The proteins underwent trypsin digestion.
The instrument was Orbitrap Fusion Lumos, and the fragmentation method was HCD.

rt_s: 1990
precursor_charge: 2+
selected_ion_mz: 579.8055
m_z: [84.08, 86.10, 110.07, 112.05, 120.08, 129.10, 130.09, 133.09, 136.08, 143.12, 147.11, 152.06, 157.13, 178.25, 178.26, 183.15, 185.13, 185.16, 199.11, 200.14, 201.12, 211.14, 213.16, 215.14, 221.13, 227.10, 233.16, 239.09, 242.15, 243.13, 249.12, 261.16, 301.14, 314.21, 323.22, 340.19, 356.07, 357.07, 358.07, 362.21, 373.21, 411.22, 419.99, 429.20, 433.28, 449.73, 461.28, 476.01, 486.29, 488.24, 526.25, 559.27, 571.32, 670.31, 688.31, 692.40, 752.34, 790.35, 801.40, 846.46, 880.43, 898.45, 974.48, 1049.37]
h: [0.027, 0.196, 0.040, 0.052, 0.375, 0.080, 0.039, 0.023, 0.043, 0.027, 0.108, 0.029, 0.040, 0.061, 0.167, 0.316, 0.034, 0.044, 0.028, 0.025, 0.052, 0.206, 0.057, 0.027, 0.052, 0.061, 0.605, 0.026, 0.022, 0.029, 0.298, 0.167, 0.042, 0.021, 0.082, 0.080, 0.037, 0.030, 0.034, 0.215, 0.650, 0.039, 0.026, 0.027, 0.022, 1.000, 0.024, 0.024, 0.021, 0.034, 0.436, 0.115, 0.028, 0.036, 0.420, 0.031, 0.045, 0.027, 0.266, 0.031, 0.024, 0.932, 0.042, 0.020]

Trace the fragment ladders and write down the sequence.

The precursor is at m/z 579.8055, its charge is 2+, and its neutral mass is 1157.596 Da.

y series, read from the C-terminus, starting from water plus a proton (19.018):
y1 147.11: +128.09 = K
y3 373.21: +226.10 = a gap that may be E + P (this step gives no order)
y4 488.24: +115.03 = D
y5 559.27: +71.03 = A
y6 688.31: +129.04 = E
y7 801.40: +113.09 = L/I
y8 898.45: +97.05 = P
From the final y ion to the full peptide (MH+): 260.15 = a gap that may be F + L/I (this step gives no order)

The steps fix [260.15]PLEAD[226.10]K, where a mass stands for residues that they leave open. I and L are not distinguished.

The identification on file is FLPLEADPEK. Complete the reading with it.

Gap 260.15 -> FL (260.152)
Gap 226.10 -> PE (226.095)
The peptide's calculated mass is 1157.597 Da.

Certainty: near certain
Peak labels: [(147.11, "y(1)"), (373.21, "y(3)"), (488.24, "y(4)"), (559.27, "y(5)"), (688.31, "y(6)"), (801.40, "y(7)"), (898.45, "y(8)"), (449.73, "y(8)^2"), (261.16, "b(2)"), (129.10, "y(1)-H2O"), (130.09, "y(1)-NH3"), (670.31, "y(6)-H2O"), (880.43, "y(8)-H2O"), (233.16, "a(2)"), (183.15, "LP-CO internal"), (199.11, "PE-CO internal"), (211.14, "LP internal"), (215.14, "LE-CO internal"), (227.10, "PE internal"), (243.13, "LE internal"), (340.19, "PLE internal"), (411.22, "PLEA internal"), (429.20, "LEAD internal"), (526.25, "PLEAD internal"), (84.08, "Imm-K-NH3"), (86.10, "Imm-L/I"), (120.08, "Imm-F")]